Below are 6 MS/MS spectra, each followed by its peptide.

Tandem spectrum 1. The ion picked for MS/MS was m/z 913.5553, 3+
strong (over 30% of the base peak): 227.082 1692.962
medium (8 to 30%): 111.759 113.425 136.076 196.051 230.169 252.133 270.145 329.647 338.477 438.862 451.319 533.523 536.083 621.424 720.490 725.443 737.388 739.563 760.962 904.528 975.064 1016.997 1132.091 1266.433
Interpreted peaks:
* 451.319 = y1+ +K(tmtpro)
* 621.424 = y3+ +GL
* 720.490 = y4+ +V
* 725.443 = b7++
* 760.962 = b8++ +A
* 1692.962 = b10+ +GD
Top hit: (tmtpro)-EEIK(tmtpro)EVLAGDIAAAVGLK(tmtpro) [0.90]
Error: +1.1 ppm
Observed mass: 2737.644 Da

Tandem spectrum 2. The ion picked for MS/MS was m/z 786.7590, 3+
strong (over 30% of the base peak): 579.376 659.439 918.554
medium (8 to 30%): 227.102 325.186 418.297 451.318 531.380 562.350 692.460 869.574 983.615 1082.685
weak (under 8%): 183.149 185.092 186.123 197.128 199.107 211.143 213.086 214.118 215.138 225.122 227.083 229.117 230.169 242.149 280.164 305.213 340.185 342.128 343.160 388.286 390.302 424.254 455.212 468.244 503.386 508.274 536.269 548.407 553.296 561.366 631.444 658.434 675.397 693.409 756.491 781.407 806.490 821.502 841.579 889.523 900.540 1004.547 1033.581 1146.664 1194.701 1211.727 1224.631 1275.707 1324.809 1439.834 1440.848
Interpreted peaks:
* 889.523 = y9+
* 1004.547 = y10+ +D
* 1224.631 = y12+ +GY
* 693.409 = b4+
* 806.490 = b5+ +L
* 675.397 = b4-H2O+
* 305.213 = cleaved tag
Top hit: (tmtpro)-VTSTLQEAGYDAFIVGGAVR [0.90]
Error: +0.0 ppm
Observed mass: 2357.255 Da

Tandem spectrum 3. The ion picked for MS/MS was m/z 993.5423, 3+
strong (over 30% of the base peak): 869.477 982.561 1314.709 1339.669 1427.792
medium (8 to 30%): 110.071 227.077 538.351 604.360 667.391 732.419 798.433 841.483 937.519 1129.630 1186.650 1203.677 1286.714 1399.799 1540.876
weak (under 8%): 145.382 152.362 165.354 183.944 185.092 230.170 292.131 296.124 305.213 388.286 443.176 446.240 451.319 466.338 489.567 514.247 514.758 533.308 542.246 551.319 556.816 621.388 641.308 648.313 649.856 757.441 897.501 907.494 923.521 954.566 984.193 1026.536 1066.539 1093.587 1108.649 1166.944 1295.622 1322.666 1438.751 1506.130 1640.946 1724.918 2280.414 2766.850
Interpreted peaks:
* 451.319 = y1+ +K(tmtpro)
* 538.351 = y2+ +S
* 667.391 = y3+ +E
* 798.433 = y4+ +M
* 897.501 = y5+ +V
* 1026.536 = y6+ +E
* 1339.669 = y9+ +PSE
* 604.360 = b3+ +(tmtpro)-EGL
* 732.419 = b4+ +Q
* 869.477 = b5+ +H
* 982.561 = b6+ +L
* 1129.630 = b7+ +F
* 1186.650 = b8+ +G
* 1314.709 = b9+ +Q
* 1427.792 = b10+ +I
* 1540.876 = b11+ +L
* 841.483 = a5+
* 954.566 = a6+
* 1286.714 = a9+
* 1399.799 = a10+
* 185.092 = int PS
* 443.176 = int PSEE
* 446.240 = int LFGQ
* 542.246 = int PSEEV
* 110.071 = imm. H
* 305.213 = cleaved tag
Top hit: (tmtpro)-EGLQHLFGQILVPSEEVMESK(tmtpro) [0.99]
Error: -1.0 ppm
Observed mass: 2977.605 Da

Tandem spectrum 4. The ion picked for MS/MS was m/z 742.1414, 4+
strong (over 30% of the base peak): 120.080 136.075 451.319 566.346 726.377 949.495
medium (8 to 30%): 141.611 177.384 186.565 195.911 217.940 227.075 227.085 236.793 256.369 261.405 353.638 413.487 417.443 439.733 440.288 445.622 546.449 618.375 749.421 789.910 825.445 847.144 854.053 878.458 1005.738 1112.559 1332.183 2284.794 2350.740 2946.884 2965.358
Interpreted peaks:
* 451.319 = y1+ +K(tmtpro)
* 566.346 = y2+ +D
* 726.377 = y3+ +C(cam)
* 825.445 = y4+ +V
* 618.375 = b3+ +(tmtpro)-LAE
* 749.421 = b4+ +M
* 878.458 = b5+ +E
* 949.495 = b6+ +A
* 1112.559 = b7+ +Y
* 120.080 = imm. F
* 136.075 = imm. Y
Top hit: (tmtpro)-LAEMEAYVLENNVVNFVC(cam)DK(tmtpro) [0.90]
Error: +4.8 ppm
Observed mass: 2964.536 Da

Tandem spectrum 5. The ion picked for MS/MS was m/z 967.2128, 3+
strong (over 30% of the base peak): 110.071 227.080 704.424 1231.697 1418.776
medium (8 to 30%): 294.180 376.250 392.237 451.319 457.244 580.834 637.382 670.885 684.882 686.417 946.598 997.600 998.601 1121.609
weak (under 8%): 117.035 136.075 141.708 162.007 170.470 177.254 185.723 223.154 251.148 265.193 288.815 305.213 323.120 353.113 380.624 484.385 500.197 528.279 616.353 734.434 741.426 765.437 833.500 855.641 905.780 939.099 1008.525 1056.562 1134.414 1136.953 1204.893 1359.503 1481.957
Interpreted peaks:
* 451.319 = y1+ +K(tmtpro)
* 637.382 = y3+ +GE
* 765.437 = y4+ +Q
* 1008.525 = y6+ +NE
* 1121.609 = y7+ +L
* 1418.776 = y10+ +PTV
* 376.250 = b1+ +(tmtpro)-A
* 704.424 = b5+
* 997.600 = b8+ +PPV
* 1231.697 = b10+ +YA
* 684.882 = b11++ +H
* 741.426 = b12++ +L
* 686.417 = b5-H2O+
* 223.154 = int HL-CO
* 251.148 = int HL
* 294.180 = int PPV
* 457.244 = int PPVY
* 528.279 = int PPVYA
* 110.071 = imm. H
* 136.075 = imm. Y
* 305.213 = cleaved tag
* 998.601 = b8+ isotope
Top hit: (tmtpro)-ALGGTPPVYAHLPTVLNEQGEK(tmtpro) [0.99]
Error: +2.3 ppm
Observed mass: 2898.617 Da

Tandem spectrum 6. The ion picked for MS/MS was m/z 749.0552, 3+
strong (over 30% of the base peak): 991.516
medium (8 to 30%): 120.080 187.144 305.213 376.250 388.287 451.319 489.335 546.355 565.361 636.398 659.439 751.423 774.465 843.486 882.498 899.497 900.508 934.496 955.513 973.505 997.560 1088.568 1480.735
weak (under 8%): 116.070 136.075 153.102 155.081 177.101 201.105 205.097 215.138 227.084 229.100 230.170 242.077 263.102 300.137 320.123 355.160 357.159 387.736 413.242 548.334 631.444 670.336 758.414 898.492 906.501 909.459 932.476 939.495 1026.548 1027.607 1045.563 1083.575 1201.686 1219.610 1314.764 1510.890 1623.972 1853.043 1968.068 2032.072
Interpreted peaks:
* 451.319 = y1+ +K(tmtpro)
* 565.361 = y2+ +N
* 636.398 = y3+ +A
* 751.423 = y4+ +D
* 898.492 = y5+ +F
* 955.513 = y6+ +G
* 1026.548 = y7+ +A
* 376.250 = b1+ +(tmtpro)-A
* 489.335 = b2+ +L
* 546.355 = b3+ +G
* 659.439 = b4+ +L
* 774.465 = b5+ +D
* 934.496 = b6+ +C(cam)
* 991.516 = b7+ +G
* 1088.568 = b8+ +P
* 1219.610 = b9+ +M
* 548.334 = y2-NH3+
* 973.505 = b7-H2O+
* 631.444 = a4+
* 906.501 = a6+
* 155.081 = int GP
* 177.101 = int GF-CO
* 201.105 = int PM-CO
* 205.097 = int GF
* 229.100 = int PM
* 263.102 = int FD
* 300.137 = int PMA
* 320.123 = int GFD
* 357.159 = int GPMA
* 120.080 = imm. F
* 305.213 = cleaved tag
Top hit: (tmtpro)-ALGLDC(cam)GPMAGFDANK(tmtpro) [0.99]
Error: -4.0 ppm
Observed mass: 2244.144 Da

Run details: The peptides come from proteins digested with trypsin. Mass spectrometer: Orbitrap Exploris 480. Fragment m/z values are singly charged equivalents where a charge could be assigned, and as recorded otherwise.